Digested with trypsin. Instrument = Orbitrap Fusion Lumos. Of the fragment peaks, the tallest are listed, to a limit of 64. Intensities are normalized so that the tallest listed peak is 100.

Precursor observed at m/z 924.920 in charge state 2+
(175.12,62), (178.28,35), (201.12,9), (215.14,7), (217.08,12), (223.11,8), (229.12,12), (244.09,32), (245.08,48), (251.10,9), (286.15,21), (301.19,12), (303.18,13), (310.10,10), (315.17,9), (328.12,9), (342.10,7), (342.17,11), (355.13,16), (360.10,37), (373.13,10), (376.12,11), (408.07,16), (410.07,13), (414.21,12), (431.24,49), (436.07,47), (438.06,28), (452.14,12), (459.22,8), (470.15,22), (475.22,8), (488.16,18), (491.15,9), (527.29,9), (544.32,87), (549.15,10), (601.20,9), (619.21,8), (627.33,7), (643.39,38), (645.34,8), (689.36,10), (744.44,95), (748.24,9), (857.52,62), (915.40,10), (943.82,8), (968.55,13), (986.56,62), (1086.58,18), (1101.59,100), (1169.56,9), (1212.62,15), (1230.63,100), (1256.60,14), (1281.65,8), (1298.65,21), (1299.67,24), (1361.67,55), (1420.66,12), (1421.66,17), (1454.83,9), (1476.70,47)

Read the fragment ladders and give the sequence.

Precursor record: m/z 924.920 | charge 2+ | neutral mass 1847.825 Da.

Reading the y ions from the C-terminus, with water plus a proton (19.018) as the start:
y1 175.12: +156.10 = R
y2 303.18: +128.06 = Q
y3 431.24: +128.06 = Q
y4 544.32: +113.08 = L/I
y5 643.39: +99.07 = V
y6 744.44: +101.05 = T
y7 857.52: +113.08 = L/I
y8 986.56: +129.04 = E
y9 1101.59: +115.03 = tentatively D
y10 1230.63: +129.04 = E
y11 1361.67: +131.04 = M
y12 1476.70: +115.03 = D
Step from the final y ion to the whole peptide (MH+): 372.13 = an unassigned stretch

The b ladder begins at 1.007 (a proton) and is read from the N-terminus:
b(n) 244.09: +243.08 = perhaps D + Q, or E + N, or G + W (order unknown)
b(n) 373.13: +129.04 = E
b(n) 488.16: +115.03 = D
b(n) 748.24: +260.08 = perhaps E + M (order unknown)

So far the sequence reads [243.08 Da]EDME[115.03 Da]ELTVLQQR, with masses in place of the unread parts. L stands for leucine or isoleucine, which have the same mass.

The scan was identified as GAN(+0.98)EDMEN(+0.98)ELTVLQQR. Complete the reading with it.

- GAN(+0.98): calculated 243.086, observed 243.08
- N(+0.98): calculated 115.027, observed 115.03
Its calculated mass is 1847.821 Da, and the precursor gives 1847.825.

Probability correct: 95%
Labelled peaks: y1 175.12 | TV internal 201.12 | LT internal 215.14 | N(+0.98)E-CO internal 217.08 | b3 244.09 | N(+0.98)E internal 245.08 | y2-NH3 286.15 | y2 303.18 | N(+0.98)ED-H2O internal 342.10 | b4-H2O 355.13 | N(+0.98)ED internal 360.10 | b4 373.13 | EDM internal 376.12 | y3-NH3 414.21 | y3 431.24 | b5-H2O 470.15 | b5 488.16 | N(+0.98)EDM internal 491.15 | y4-NH3 527.29 | y4 544.32 | b6-H2O 601.20 | y5 643.39 | y6 744.44 | b7 748.24 | y7 857.52 | y8-H2O 968.55 | y8 986.56 | y9 1101.59 | y10-H2O 1212.62 | y10 1230.63 | y11 1361.67 | y12 1476.70